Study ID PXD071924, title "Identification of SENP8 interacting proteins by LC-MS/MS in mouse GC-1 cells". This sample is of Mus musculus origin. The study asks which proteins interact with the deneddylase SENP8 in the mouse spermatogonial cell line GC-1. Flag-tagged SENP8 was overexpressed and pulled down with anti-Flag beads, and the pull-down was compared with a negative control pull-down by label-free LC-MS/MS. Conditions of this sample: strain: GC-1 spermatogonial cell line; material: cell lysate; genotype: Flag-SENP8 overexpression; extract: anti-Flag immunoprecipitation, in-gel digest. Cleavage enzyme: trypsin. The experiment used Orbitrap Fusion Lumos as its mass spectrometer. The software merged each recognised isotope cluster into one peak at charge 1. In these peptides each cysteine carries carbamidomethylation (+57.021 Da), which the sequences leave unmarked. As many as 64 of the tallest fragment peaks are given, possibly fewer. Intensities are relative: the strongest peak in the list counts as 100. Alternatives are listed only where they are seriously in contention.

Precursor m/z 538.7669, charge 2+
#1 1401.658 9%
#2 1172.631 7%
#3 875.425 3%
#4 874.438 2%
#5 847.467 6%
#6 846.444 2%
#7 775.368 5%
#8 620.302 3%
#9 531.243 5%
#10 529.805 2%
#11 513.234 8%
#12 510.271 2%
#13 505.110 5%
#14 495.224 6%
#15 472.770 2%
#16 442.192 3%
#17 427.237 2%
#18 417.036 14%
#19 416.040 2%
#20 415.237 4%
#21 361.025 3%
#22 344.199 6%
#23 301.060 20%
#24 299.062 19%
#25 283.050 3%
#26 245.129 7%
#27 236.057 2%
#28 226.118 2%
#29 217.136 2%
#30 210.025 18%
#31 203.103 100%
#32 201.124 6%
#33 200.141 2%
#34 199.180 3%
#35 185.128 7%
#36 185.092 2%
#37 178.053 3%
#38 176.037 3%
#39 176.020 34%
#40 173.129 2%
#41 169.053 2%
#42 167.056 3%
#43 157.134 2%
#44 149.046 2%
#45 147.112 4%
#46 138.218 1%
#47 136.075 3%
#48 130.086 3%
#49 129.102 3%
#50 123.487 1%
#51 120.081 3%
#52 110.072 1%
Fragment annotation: b2 +TT = 203.103 | b6 = 531.243 | b8 +PF = 775.368 | b9 +V = 874.438 | b2-H2O = 185.092 | b5-H2O = 442.192 | b6-H2O = 513.234 | int PFV = 344.199 | int APFV = 415.237 | Imm-F = 120.081
ID: TTEGAAPFVPS
Confidence: probable, 90%
PTMs: none
Elemental formula: C48H73N11O17
Theoretical neutral mass: 1075.5186 Da
Bonds covered: 4 of 10
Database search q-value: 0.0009
Order not shown by the fragments: E3-A6, P7-F8, P10-S11